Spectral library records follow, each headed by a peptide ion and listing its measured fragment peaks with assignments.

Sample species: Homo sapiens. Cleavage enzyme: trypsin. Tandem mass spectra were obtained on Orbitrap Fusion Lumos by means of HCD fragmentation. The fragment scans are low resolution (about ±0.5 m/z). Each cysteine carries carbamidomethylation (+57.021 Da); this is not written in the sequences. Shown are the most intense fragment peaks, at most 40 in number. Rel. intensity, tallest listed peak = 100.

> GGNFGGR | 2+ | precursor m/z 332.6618
  84.1: 14
  86.1: 6
  87.0: 100 [a2]
  88.2: 7
  100.0: 7
  112.1: 9
  113.2: 6
  115.0: 45 [b2]
  116.2: 9
  120.0: 36 [imm F]
  127.0: 11
  129.1: 9
  130.1: 11
  155.0: 6
  158.0: 36 [y1-NH3]
  158.9: 6
  172.0: 18
  175.1: 38 [y1]
  184.1: 7
  189.1: 6
  200.0: 5
  215.0: 26
  217.1: 20
  229.1: 20 [b3]
  232.1: 49 [y2]
  234.1: 14
  235.4: 11
  245.1: 12
  257.1: 6
  258.6: 10
  259.0: 5
  262.1: 6
  272.1: 16 [y3-NH3]
  274.1: 17
  289.1: 81 [y3]
  290.1: 11
  302.0: 6
  436.2: 26 [y4]
  437.0: 7 [y4 iso1]
  533.2: 24 [y5-NH3]
ID confidence: 0.99